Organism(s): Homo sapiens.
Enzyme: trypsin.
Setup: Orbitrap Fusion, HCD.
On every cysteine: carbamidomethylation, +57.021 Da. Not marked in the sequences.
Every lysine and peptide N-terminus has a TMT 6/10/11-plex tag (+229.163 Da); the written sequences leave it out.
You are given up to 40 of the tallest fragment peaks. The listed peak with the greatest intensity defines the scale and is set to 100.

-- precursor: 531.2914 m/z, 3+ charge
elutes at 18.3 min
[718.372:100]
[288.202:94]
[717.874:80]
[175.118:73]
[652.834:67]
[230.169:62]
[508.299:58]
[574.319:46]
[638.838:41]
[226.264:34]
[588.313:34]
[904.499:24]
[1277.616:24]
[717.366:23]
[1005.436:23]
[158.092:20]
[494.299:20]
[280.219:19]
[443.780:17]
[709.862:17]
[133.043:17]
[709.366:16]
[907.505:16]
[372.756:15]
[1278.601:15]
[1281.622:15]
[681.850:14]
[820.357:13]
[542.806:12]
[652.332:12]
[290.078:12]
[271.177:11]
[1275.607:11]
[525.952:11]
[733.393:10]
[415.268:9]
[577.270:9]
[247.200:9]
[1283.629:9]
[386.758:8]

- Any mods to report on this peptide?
  None to report.

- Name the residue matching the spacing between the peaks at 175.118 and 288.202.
  The interval measures 113.084 and matches leucine or isoleucine (L/I), residue mass 113.084.

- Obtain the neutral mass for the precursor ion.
  With 1.00728 as the proton mass, (m/z − 1.00728) × 3 = 1590.852 Da.

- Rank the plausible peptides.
  KGQGGECEIR
How sure: almost certain

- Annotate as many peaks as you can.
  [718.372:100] unassigned
[288.202:94] y2
[717.874:80] unassigned
[175.118:73] y1
[652.834:67] b8^2
[230.169:62] tag ion
[508.299:58] b6^2
[574.319:46] unassigned
[638.838:41] unassigned
[226.264:34] unassigned
[588.313:34] b7^2
[904.499:24] unassigned
[1277.616:24] unassigned
[717.366:23] unassigned
[1005.436:23] y9
[158.092:20] y1-17
[494.299:20] unassigned
[280.219:19] unassigned
[443.780:17] b5^2
[709.862:17] unassigned
[133.043:17] imm C(cam)
[709.366:16] unassigned
[907.505:16] unassigned
[372.756:15] unassigned
[1278.601:15] unassigned
[1281.622:15] unassigned
[681.850:14] unassigned
[820.357:13] y7
[542.806:12] unassigned
[652.332:12] unassigned
[290.078:12] internal-EC
[271.177:11] y2-17
[1275.607:11] unassigned
[525.952:11] unassigned
[733.393:10] unassigned
[415.268:9] b4^2
[577.270:9] y4
[247.200:9] unassigned
[1283.629:9] unassigned
[386.758:8] b3^2

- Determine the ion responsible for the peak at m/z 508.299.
  m/z 508.299 is identified as b6^2, representing the first 6 residues (KGQGGE), charge 2+.

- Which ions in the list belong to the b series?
  b3, b4, b5, b6, b7 and b8.

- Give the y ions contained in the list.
  y1, y2, y4, y7 and y9.

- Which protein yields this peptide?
  Kinesin-like protein KIFC1 (KIFC1, Q9BW19), residues 479 to 488.